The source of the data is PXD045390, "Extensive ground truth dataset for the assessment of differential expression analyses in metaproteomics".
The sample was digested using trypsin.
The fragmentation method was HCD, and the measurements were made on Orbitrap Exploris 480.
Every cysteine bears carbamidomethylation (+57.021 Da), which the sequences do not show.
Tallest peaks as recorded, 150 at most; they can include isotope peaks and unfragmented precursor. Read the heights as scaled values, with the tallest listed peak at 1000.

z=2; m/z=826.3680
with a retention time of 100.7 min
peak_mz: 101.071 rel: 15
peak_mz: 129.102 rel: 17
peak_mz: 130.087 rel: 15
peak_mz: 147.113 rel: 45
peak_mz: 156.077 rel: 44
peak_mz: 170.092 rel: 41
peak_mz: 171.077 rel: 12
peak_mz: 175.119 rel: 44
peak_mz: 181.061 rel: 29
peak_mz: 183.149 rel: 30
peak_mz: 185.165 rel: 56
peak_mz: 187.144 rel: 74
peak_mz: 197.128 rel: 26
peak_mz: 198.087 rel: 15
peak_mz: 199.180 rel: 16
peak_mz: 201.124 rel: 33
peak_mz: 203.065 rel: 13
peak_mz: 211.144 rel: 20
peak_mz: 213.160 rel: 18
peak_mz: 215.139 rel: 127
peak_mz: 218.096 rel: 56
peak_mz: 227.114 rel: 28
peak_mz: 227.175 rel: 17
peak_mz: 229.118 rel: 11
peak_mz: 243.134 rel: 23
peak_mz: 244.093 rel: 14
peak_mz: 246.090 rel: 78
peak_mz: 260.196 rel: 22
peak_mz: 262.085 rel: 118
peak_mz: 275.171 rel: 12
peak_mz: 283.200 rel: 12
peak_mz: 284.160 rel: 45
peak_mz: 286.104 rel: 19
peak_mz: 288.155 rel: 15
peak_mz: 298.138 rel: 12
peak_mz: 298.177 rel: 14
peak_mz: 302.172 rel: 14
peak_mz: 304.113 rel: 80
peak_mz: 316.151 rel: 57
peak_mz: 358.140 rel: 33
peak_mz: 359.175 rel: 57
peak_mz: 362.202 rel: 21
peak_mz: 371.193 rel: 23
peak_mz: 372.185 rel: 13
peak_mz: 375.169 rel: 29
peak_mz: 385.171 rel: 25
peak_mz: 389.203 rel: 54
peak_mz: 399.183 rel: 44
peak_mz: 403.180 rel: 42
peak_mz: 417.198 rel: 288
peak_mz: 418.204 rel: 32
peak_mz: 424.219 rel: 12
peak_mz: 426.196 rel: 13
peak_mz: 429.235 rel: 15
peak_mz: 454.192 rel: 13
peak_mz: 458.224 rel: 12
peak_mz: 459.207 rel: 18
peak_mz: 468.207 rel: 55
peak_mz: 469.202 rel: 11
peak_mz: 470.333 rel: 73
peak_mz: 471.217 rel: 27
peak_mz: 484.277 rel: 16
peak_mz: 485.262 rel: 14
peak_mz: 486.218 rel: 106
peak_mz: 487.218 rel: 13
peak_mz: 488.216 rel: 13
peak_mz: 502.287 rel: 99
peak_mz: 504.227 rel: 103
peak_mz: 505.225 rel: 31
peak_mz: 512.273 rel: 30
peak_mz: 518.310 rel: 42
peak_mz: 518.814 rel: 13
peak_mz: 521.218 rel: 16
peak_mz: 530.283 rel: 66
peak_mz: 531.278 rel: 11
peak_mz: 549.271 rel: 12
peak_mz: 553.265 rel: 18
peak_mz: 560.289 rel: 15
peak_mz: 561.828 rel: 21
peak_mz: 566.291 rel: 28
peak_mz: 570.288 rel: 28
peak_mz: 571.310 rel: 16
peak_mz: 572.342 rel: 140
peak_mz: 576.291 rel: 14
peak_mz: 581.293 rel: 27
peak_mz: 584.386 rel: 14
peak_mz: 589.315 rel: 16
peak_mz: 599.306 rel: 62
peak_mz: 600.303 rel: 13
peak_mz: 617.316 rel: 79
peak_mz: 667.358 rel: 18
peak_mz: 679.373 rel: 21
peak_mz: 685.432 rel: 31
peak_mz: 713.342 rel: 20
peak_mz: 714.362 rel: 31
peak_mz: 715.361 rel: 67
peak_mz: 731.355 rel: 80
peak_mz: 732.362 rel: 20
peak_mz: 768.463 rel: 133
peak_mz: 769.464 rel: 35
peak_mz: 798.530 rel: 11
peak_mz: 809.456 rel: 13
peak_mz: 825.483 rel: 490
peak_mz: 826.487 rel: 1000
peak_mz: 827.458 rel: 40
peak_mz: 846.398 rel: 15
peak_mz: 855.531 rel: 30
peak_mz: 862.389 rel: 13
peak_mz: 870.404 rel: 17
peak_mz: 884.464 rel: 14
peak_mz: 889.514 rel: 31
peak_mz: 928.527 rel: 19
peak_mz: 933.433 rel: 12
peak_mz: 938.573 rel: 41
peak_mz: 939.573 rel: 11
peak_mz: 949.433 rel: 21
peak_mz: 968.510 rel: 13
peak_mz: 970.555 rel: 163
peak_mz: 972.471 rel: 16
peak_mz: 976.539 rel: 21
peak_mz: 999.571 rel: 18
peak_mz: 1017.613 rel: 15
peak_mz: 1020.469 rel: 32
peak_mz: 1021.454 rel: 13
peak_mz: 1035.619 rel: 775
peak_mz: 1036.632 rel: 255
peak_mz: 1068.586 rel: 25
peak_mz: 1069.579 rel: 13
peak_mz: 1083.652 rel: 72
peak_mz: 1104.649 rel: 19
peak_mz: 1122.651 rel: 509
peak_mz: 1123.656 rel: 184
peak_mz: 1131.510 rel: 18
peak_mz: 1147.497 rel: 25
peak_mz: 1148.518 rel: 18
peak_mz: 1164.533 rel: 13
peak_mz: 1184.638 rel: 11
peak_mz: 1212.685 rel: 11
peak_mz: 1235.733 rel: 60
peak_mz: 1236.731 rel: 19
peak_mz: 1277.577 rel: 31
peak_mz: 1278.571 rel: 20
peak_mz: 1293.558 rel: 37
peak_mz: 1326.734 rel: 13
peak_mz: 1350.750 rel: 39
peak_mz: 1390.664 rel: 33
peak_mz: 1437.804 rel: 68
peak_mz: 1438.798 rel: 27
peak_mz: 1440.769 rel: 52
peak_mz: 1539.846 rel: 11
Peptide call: NM(ox)IEQSSMPIFMAH (toss-up); else NMIEQSSMPIFM(ox)AH (long shot)
These differ only in where the modification sits.
Ion assignments (best match):
- b2, 262.085
- y6, 715.361
- y1, 156.077
- b3-NH3, 358.140
- y12, 1390.664
- y9, 1020.469
- y11, 1277.577
- b3, 375.169
- y2, 227.114
- b10, 1147.497
- y11 M+1, 1278.571
- y10, 1148.518
- y10-NH3, 1131.510
- y7, 846.398
- Imm-Q, 101.071
- b2-CH4SO, 198.087
- y8, 933.433
Probable co-eluting peptide: ITSDISPIGPSNPLLK (2+, m/z 826.47): y1 147.113, b2 215.139, y2 260.196, b3 302.172, b4 417.198, y4 470.333, b5 530.283, b6 617.316, b7 714.362, y7 768.463, y8 825.483, y10 1035.619, y11 1122.651, y12 1235.733